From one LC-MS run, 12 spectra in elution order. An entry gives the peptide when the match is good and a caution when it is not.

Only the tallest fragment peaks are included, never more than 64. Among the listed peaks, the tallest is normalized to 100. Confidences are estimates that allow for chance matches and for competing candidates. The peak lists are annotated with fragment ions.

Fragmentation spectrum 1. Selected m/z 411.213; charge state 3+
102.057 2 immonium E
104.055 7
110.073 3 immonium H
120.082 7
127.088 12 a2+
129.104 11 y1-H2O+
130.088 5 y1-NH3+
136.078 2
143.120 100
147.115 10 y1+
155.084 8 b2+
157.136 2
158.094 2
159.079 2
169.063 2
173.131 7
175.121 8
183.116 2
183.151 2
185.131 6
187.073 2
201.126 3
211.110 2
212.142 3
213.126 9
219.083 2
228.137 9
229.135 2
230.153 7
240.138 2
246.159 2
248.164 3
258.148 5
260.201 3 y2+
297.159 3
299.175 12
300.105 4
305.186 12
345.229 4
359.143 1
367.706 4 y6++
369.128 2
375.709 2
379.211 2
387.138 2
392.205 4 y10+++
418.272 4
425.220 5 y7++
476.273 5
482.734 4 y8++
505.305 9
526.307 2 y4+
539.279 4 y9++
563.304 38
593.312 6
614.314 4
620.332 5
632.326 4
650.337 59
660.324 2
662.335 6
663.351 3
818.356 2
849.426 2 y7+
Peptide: GPLDN(+0.98)AHHELK
Match confidence: fairly confident, 90%
Not ruled out: none in contention

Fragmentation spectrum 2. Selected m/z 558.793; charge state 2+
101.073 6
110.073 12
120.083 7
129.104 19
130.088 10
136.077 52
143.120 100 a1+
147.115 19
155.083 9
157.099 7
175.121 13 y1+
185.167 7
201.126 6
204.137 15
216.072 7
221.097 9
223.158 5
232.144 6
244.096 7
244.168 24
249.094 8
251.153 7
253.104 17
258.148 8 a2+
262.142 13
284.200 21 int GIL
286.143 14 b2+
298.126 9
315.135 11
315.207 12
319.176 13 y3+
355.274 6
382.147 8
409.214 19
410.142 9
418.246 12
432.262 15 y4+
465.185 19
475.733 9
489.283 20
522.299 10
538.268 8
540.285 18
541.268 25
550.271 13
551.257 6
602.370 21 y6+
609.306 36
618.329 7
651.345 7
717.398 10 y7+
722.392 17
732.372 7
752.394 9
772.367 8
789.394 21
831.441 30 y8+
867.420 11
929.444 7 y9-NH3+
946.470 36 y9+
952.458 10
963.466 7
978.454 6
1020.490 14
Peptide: (+57.02)-IDNDGILGSR
Match confidence: leaning, 80%
Not ruled out: none in contention

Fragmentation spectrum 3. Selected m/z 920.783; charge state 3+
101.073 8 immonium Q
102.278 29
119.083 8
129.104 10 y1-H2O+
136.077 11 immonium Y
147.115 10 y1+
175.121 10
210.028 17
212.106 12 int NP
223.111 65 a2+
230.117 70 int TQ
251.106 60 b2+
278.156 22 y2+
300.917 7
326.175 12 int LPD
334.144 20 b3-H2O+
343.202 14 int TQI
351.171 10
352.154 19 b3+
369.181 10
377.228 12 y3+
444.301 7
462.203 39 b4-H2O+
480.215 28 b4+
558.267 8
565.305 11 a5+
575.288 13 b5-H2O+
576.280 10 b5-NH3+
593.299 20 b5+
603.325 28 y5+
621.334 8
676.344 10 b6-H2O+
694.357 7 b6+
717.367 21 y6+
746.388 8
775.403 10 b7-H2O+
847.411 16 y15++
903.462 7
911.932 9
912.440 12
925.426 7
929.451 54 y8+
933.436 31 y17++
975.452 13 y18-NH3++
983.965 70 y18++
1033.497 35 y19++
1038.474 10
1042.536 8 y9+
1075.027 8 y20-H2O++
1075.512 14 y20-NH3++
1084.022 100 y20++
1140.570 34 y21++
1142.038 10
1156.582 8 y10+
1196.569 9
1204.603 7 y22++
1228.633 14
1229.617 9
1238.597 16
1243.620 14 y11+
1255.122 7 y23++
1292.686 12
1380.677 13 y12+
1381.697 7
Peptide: SYTQITVTGDNAQHSNLPDNPEVMK with an M+1 precursor
Match confidence: confident, 99%
Not ruled out: none in contention

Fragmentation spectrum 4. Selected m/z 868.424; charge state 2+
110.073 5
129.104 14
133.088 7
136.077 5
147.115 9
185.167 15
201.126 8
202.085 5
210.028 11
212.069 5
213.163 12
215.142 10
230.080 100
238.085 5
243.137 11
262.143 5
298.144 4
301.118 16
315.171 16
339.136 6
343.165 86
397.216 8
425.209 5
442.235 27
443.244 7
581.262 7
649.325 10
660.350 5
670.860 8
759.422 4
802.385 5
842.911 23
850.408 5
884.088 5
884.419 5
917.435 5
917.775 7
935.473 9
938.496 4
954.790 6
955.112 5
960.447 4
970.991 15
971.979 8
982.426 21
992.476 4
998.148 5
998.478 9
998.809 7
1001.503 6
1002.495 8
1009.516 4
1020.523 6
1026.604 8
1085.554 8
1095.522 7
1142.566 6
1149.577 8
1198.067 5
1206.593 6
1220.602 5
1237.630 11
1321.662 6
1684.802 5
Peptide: no reliable match

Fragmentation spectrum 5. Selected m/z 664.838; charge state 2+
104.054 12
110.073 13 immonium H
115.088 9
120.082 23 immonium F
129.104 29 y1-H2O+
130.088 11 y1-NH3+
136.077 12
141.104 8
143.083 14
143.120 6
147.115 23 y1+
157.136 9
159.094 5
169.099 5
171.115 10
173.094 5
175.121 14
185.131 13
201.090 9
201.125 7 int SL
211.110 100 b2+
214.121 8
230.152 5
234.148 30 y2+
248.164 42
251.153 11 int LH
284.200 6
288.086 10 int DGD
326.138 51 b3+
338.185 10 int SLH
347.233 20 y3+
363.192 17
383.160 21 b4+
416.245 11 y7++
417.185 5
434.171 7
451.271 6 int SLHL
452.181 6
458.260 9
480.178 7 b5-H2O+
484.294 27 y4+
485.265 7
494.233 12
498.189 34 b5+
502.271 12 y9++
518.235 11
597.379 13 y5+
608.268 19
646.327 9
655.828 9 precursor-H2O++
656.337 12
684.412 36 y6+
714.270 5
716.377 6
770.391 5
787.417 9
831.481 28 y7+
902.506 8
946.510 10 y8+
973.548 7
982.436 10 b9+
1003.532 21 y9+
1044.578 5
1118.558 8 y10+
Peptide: IN(-17.03)DGDFSLHLSK
Match confidence: leaning, 75%
Not ruled out: none in contention

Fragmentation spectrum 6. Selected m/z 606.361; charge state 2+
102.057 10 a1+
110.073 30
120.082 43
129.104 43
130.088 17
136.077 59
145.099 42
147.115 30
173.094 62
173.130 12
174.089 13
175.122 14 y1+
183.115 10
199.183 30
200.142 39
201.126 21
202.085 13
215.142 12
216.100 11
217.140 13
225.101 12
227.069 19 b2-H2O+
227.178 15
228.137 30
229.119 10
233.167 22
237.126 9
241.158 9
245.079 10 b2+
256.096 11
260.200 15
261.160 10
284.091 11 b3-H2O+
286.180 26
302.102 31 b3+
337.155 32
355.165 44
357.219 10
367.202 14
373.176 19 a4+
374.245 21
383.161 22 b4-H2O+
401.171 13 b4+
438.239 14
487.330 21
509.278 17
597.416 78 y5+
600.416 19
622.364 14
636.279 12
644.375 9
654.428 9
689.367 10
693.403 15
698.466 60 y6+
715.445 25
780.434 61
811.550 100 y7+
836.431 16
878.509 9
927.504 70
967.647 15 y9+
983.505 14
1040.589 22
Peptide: EN(+0.98)GVLTPIIVR
Match confidence: confident, 98%
Not ruled out: none in contention

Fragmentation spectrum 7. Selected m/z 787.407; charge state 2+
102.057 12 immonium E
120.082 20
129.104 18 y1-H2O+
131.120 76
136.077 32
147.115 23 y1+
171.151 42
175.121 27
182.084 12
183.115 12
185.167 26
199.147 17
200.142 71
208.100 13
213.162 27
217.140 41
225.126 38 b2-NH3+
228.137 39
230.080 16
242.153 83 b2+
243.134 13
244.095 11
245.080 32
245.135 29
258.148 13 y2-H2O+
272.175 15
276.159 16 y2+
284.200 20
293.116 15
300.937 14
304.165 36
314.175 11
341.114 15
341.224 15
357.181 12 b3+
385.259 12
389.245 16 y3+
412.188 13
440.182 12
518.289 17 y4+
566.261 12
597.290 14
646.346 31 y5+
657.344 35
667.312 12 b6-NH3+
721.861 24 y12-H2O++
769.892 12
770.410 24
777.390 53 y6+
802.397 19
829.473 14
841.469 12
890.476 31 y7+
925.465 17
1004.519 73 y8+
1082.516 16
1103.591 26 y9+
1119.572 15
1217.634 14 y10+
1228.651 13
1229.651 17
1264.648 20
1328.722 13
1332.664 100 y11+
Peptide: LQN(+0.98)NVNLMQELEK
Match confidence: confident, 99%
Not ruled out: none in contention

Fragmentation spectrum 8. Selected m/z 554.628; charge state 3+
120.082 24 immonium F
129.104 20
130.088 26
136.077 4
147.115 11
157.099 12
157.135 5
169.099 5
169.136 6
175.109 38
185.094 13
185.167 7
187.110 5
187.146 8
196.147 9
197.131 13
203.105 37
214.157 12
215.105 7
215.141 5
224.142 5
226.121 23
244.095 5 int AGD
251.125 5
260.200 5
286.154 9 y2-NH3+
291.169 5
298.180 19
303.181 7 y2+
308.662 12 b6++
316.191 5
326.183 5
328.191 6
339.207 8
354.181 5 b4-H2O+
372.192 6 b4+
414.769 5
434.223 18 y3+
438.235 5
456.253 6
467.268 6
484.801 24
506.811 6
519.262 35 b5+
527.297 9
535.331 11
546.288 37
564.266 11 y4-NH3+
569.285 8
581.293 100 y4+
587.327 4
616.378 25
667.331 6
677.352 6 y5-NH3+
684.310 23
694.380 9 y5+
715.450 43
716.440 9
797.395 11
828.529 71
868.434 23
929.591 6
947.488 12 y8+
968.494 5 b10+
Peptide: KAGDFPVGN(-17.03)VIFMQR
Match confidence: leaning, 70%
Not ruled out: none in contention

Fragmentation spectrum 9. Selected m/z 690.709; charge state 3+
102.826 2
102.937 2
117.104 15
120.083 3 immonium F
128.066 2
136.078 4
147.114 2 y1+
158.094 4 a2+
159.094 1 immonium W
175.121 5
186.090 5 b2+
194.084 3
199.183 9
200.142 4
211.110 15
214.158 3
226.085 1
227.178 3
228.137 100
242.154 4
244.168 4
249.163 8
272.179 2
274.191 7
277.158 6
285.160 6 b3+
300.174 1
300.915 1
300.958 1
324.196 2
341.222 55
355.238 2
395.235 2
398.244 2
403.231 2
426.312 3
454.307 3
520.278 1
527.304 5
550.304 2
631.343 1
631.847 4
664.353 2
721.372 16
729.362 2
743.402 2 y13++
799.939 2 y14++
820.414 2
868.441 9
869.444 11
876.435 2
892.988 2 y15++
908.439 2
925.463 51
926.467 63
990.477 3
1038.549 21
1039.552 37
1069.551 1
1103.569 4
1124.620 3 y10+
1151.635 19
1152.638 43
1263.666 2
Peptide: NAVWLFDVGEATQHQILK with an M+1 precursor
Match confidence: leaning, 70%
Not ruled out: none in contention

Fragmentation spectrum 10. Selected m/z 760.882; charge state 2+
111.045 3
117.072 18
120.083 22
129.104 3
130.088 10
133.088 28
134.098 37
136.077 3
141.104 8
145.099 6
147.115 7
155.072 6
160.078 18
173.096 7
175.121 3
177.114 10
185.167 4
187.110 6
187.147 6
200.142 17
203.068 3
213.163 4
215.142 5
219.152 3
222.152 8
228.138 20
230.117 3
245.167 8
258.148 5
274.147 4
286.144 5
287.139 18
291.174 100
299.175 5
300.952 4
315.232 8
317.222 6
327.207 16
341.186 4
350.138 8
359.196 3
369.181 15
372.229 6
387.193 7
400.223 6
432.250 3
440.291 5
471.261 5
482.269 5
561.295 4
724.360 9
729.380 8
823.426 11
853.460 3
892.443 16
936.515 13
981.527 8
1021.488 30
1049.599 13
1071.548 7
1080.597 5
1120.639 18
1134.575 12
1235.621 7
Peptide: unassigned

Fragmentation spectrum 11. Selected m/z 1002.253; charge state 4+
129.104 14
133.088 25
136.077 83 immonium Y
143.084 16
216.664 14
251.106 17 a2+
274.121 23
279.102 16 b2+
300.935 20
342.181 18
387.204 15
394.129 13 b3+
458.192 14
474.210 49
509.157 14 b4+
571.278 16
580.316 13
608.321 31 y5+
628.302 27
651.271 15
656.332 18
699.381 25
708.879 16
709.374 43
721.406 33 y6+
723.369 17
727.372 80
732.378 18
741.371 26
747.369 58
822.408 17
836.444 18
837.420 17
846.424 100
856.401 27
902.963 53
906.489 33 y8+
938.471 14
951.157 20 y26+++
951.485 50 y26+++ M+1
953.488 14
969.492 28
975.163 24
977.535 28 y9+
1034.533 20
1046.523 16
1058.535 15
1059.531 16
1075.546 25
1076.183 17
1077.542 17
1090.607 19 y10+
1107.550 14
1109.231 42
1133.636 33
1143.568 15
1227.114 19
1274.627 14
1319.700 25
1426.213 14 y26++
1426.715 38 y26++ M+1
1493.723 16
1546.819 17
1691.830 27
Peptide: YDDDGLTSTLAPTIDHSADFSAEKYQAIANAISAQFR with an M+3 precursor
Match confidence: fairly confident, 85%
Not ruled out: none in contention

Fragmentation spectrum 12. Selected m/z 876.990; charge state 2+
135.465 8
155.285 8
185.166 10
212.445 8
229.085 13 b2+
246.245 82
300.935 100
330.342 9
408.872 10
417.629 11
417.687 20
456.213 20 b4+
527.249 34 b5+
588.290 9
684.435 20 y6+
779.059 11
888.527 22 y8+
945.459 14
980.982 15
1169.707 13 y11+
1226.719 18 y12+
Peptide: (+26.02)-DSLNAGPLAGFPLVDLK
Match confidence: tentative, 40%
Not ruled out: none in contention

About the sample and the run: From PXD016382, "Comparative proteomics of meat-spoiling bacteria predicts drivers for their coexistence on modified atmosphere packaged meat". The sample: material: bacterial cells; medium: meat simulation medium; time: exponential growth phase. Enzyme used for proteolysis: trypsin. Measured on Q Exactive HF-X (HCD).